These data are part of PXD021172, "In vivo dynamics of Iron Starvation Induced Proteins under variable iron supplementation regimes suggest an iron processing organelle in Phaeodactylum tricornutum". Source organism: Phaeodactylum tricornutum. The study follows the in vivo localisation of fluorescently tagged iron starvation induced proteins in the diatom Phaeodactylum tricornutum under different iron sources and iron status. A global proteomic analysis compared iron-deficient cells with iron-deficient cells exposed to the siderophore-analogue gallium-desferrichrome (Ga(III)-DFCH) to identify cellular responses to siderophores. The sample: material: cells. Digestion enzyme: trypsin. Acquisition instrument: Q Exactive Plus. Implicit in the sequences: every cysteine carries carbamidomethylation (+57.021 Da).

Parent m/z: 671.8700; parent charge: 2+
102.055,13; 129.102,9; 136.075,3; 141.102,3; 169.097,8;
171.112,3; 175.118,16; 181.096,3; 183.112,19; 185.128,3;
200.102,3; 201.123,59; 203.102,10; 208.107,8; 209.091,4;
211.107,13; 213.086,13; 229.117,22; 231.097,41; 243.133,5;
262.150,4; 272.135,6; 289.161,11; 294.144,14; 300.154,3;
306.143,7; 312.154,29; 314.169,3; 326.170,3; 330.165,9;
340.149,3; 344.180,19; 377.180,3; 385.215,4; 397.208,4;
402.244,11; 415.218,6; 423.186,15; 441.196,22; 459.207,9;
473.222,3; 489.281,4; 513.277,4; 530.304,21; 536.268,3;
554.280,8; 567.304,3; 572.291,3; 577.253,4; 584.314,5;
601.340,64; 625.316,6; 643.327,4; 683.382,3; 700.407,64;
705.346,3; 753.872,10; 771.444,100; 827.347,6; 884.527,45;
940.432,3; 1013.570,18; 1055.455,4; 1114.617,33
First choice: EVTELAVAQLNR
Confidence: 99%
Modifications: none | Molecular formula: C57H99N17O20 | Intensity explained: 82% | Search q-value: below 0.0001 | Taxon: Phaeodactylum tricornutum | Observed mass: 1341.725 Da
Matched peaks: a1 at 102.055, AV internal at 171.112, y1 at 175.118, LA internal at 185.128, AQ internal at 200.102, a2 at 201.123, TE-CO internal at 203.102, b2-H2O at 211.107, TE-H2O internal at 213.086, b2 at 229.117, TE internal at 231.097, EL internal at 243.133, y2-NH3 at 272.135, y2 at 289.161, b3-H2O at 312.154, ELA internal at 314.169, TEL-H2O internal at 326.170, b3 at 330.165, TEL internal at 344.180, y3-NH3 at 385.215, y3 at 402.244, TELA internal at 415.218, b4-H2O at 441.196, b4 at 459.207, y4-NH3 at 513.277, y4 at 530.304, b5-H2O at 554.280, b5 at 572.291, y5-NH3 at 584.314, y5 at 601.340, b6-H2O at 625.316, b6 at 643.327, y6-NH3 at 683.382, y6 at 700.407, y7 at 771.444, y8 at 884.527, y9 at 1013.570, y10 at 1114.617